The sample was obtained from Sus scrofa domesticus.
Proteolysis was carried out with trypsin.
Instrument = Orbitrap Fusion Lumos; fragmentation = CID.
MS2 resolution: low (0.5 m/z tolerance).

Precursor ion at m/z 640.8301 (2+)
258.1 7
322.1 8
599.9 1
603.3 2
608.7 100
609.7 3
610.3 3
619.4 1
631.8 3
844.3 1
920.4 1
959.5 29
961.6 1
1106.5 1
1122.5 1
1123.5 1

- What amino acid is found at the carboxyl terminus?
  Arginine, i.e. R.

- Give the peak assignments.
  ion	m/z
y_2 +M[Oxidation]R	322.1
y_7	920.4
b_3 +[TMT6plex]-MLE	603.3
b_6 +QLD	959.5
b_7 +M[Oxidation]	1106.5
precursor-H2O++	631.8

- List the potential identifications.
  {"[TMT6plex]-MLEQLDM[Oxidation]R": "99%"}

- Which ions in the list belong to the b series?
  b3, b6 and b7.